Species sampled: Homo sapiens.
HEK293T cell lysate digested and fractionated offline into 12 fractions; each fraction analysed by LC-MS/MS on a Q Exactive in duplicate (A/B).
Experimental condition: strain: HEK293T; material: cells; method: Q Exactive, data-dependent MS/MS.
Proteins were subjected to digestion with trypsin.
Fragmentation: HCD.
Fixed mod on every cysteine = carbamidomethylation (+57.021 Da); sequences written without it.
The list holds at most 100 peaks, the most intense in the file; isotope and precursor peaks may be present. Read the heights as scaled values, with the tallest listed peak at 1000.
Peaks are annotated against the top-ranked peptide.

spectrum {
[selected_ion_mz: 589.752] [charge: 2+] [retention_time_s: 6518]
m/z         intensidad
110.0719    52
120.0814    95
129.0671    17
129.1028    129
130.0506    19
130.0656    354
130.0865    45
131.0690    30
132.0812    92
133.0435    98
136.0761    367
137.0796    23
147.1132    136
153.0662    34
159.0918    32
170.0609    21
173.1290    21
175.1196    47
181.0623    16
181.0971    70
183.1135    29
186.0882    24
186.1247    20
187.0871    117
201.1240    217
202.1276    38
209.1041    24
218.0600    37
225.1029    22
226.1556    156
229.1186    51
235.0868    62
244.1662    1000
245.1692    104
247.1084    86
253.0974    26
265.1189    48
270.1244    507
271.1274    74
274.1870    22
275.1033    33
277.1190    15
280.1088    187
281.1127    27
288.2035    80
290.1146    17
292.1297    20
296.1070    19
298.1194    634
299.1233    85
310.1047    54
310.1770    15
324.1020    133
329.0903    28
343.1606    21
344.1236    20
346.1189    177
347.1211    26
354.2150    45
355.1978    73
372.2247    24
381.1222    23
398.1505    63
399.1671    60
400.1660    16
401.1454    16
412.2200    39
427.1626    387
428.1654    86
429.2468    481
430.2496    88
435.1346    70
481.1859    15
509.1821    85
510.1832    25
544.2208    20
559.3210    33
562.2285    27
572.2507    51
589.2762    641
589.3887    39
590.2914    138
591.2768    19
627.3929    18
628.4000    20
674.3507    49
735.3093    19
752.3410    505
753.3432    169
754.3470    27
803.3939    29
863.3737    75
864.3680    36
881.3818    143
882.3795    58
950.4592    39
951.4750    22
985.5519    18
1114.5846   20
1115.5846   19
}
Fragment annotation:
* 129.10 = y1-H2O
* 130.09 = y1-NH3
* 133.04 = imm. C(cam)
* 136.08 = imm. Y
* 137.08 = imm. Y iso1
* 147.11 = y1
* 159.09 = imm. W
* 186.09 = internal GQ
* 218.06 = internal CG
* 226.16 = y2-H2O
* 244.17 = y2
* 245.17 = y2 iso1
* 270.12 = a2
* 271.13 = a2 iso1
* 280.11 = b2-H2O
* 281.11 = b2-H2O iso1
* 296.11 = internal YC-CO
* 298.12 = b2
* 299.12 = b2 iso1
* 324.10 = internal YC
* 346.12 = internal CGQ
* 347.12 = internal CGQ iso1
* 354.22 = y3-H2O
* 355.20 = y3-NH3
* 372.22 = y3
* 381.12 = internal YCG
* 399.17 = a3
* 412.22 = y4-NH3
* 427.16 = b3
* 428.17 = b3 iso1
* 429.25 = y4
* 430.25 = y4 iso1
* 509.18 = internal YCGQ
* 510.18 = internal YCGQ iso1
* 572.25 = y5-NH3
* 735.31 = y6-NH3
* 752.34 = y6
* 753.34 = y6 iso1
* 754.35 = y6 iso2
* 863.37 = y7-H2O
* 881.38 = y7
* 882.38 = y7 iso1
Proposed sequence: [Gln->pyro-Glu]-QWEYCGQPK (prob. 0.99)
Theoretical neutral mass: 1177.4862 Da | Matched intensity: 66% | Backbone bonds with an ion: 6 of 8 | Precursor neutral mass: 1177.489 Da | Residues whose order the peaks leave open: Q1-W2, Y4-C5